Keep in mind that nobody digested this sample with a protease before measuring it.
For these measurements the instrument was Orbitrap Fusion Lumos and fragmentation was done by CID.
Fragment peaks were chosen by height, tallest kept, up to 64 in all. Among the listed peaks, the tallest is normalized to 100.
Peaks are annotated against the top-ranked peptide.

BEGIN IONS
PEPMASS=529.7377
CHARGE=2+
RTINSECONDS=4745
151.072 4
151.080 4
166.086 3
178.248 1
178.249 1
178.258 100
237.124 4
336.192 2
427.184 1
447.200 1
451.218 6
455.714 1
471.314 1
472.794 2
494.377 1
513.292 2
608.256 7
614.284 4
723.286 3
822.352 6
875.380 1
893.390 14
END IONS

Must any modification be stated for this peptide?
None.

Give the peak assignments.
[(166.086, "y1 +F"), (237.124, "y2 +A"), (336.192, "y3 +V"), (451.218, "y4 +D"), (614.284, "y5 +Y"), (608.256, "b5"), (723.286, "b6 +D"), (822.352, "b7 +V"), (893.390, "b8 +A"), (427.184, "b4-H2O"), (875.380, "b8-H2O")]

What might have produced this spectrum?
DESIYDVAF
How sure: secure, 99%

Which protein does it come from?
Striatin-3 (STRN3, Q13033), residues 769 to 777.

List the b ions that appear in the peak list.
b5, b6, b7 and b8.

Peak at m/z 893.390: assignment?
m/z 893.390 represents b8, namely the first 8 residues (DESIYDVA), charge 1+.